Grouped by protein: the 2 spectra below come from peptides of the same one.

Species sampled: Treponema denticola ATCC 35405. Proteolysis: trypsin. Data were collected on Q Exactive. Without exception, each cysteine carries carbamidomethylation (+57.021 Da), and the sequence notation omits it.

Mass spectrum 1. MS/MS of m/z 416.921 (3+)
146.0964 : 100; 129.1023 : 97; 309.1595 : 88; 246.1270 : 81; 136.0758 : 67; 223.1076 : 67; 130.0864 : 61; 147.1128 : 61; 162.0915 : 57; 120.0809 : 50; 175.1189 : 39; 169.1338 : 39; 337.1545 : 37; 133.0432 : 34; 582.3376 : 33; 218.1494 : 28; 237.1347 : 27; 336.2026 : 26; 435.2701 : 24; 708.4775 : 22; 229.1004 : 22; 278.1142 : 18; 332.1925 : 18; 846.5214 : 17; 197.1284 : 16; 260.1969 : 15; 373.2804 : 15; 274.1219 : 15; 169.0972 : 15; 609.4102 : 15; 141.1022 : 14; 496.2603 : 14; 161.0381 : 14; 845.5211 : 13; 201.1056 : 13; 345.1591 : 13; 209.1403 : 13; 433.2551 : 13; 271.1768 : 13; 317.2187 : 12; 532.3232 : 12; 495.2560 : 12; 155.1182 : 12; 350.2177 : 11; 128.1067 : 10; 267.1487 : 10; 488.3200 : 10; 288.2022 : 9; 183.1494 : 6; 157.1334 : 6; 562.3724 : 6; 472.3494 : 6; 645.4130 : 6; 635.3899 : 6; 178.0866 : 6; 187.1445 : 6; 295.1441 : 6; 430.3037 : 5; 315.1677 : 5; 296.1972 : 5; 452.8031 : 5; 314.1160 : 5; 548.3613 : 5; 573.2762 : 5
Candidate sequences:
#1 CLAPVVHVLLK (secure)
Ions assigned: y1-H2O+ (129.1023); y1-NH3+ (130.0864); a1+ (133.0432); y1+ (147.1128); y3++ (187.1445); a2+ (246.1270); y2+ (260.1969); b2+ (274.1219); internal PVV (296.1972); internal VVH (336.2026); b3+ (345.1591); internal HVL (350.2177); y3+ (373.2804); internal PVVH (433.2551); internal VVHV (435.2701); y8++ (452.8031); y4+ (472.3494); y9++ (488.3200); internal PVVHV (532.3232); y5+ (609.4102); internal PVVHVL (645.4130); y6+ (708.4775)

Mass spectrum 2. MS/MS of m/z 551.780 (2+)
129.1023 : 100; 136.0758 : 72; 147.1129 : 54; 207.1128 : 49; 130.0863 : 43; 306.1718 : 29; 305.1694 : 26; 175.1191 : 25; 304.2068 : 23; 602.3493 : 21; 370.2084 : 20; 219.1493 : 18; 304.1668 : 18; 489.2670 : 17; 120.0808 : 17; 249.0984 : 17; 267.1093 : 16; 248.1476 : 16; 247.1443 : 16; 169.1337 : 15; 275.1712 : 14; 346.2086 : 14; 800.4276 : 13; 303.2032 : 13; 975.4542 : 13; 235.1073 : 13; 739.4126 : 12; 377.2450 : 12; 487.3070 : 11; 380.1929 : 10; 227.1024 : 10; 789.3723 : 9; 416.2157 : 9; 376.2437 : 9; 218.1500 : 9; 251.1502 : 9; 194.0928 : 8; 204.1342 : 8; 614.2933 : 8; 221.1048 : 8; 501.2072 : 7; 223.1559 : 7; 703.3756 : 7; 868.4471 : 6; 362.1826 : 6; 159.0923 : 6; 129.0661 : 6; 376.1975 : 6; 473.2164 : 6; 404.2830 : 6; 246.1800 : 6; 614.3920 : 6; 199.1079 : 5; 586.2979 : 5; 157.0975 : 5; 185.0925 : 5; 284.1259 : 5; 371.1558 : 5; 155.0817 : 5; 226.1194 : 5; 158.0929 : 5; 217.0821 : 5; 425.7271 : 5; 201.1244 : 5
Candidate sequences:
#1 AYEHLE(me)AGAK (probable)
Ions assigned: y1-H2O+ (129.1023); y1-NH3+ (130.0863); Imm-Y (136.0758); y1+ (147.1129); y2-NH3+ (201.1244); a2+ (207.1128); y2+ (218.1500); b2+ (235.1073); y3+ (275.1712); y4+ (346.2086); internal EHL-H2O (362.1826); y7++ (370.2084); internal EHL (380.1929); y8-H2O++ (425.7271); a4+ (473.2164); y5+ (489.2670); b4+ (501.2072); a5+ (586.2979); y6+ (602.3493); b5+ (614.2933); y7+ (739.4126); y8+ (868.4471)

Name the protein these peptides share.
Glyceraldehyde-3-phosphate dehydrogenase (gap, Q73MM0).

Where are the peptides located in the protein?
AYEHLEAGAK (112-121), CLAPVVHVLLK (167-177).

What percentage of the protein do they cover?
Of 349 residues, they cover 21 (6%).